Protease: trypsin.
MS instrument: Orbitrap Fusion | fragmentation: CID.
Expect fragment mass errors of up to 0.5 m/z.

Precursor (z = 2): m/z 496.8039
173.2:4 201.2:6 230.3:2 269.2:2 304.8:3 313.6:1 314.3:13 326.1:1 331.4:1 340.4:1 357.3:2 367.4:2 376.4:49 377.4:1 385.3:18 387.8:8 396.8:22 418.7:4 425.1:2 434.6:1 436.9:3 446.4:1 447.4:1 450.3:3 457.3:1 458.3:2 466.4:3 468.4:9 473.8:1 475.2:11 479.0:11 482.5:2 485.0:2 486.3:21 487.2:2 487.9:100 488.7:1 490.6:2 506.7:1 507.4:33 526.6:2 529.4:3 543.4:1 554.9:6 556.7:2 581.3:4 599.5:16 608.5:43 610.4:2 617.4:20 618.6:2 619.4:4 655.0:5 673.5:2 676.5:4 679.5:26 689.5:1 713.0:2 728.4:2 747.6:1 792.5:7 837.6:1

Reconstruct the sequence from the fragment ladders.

Precursor neutral mass is 991.593 Da (m/z 496.8039, charge state 2+).

y series from the C-terminal end, starting value H2O + H+ (19.018):
y1 376.4: +357.4 = K(+229.16)
y2 507.4: +131.0 = M
y3 608.5: +101.1 = T
y4 679.5: +71.0 = A
y5 792.5: +113.0 = L/I
Step from the last y ion to MH+: 200.1 = a mass that would fit A + E, or L/I + S, or T + V

b-ion series, N-terminus onward, starting at 1.007 (a proton):
b2 201.2: +200.2 = a mass that would fit A + E, or L/I + S, or T + V
b3 314.3: +113.1 = L/I
b4 385.3: +71.0 = A
b5 486.3: +101.0 = T
b6 617.4: +131.1 = M
Delta mass, final b ion to full peptide (MH+ minus water): 357.2 = K(+229.16)

Partial sequence: {200.2}LATMK[TMT6plex]. L is written for L/I.

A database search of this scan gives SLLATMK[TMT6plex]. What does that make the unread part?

200.2 Da is SL, whose residues add up to 200.116.
The peptide's calculated mass is 991.594 Da.

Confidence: secure, 98%
Peak labels: 173.2: a2; 201.2: b2; 314.3: b3; 357.3: a4; 376.4: y1; 377.4: y1 13C; 385.3: b4; 387.8: y5-H2O^2; 396.8: y5^2; 468.4: b5-H2O; 486.3: b5; 487.2: b5 13C; 487.9: precursor-H2O^2; 507.4: y2; 599.5: b6-H2O; 608.5: y3; 617.4: b6; 618.6: b6 13C; 679.5: y4; 792.5: y5